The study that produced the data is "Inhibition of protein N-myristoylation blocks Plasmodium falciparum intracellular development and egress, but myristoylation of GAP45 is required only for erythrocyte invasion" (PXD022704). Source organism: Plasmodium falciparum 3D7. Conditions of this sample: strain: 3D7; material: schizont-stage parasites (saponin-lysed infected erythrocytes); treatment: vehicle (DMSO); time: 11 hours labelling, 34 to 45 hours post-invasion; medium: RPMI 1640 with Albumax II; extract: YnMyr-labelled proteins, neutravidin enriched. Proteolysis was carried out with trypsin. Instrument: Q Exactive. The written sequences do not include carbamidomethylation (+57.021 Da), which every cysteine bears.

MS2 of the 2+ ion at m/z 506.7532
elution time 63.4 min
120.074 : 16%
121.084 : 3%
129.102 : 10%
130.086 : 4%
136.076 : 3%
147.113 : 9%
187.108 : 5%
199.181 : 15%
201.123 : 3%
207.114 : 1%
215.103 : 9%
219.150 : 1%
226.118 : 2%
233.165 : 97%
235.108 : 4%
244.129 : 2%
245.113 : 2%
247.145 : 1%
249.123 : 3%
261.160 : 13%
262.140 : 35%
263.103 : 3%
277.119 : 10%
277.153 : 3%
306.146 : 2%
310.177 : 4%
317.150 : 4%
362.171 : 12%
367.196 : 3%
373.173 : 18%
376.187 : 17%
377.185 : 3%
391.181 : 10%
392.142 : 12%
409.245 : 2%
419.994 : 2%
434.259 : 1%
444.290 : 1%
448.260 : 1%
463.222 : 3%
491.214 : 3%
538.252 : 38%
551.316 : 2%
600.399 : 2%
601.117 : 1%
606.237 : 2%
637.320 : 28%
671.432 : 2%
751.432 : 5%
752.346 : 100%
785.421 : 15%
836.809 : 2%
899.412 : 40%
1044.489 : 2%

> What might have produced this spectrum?
LFDVFEDK, probability 0.99

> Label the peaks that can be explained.
147.113 (y(1)); 262.140 (y(2)); 391.181 (y(3)); 538.252 (y(4)); 637.320 (y(5)); 752.346 (y(6)); 899.412 (y(7)); 261.160 (b(2)); 376.187 (b(3)); 129.102 (y(1)-H2O); 130.086 (y(1)-NH3); 244.129 (y(2)-H2O); 245.113 (y(2)-NH3); 373.173 (y(3)-H2O); 233.165 (a(2)); 187.108 (internal DV-CO); 215.103 (internal DV); 219.150 (internal VF-CO); 235.108 (internal FD-CO); 247.145 (internal VF); 249.123 (internal FE-CO); 263.103 (internal FD); 277.119 (internal FE); 362.171 (internal FDV); 392.142 (internal FED); 491.214 (internal DVFE)

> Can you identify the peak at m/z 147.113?
That peak, m/z 147.113, is y(1): the last residue (K), charge 1+.

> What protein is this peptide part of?
Calcium-dependent protein kinase 1 (CDPK1, P62344), residues 131 to 138.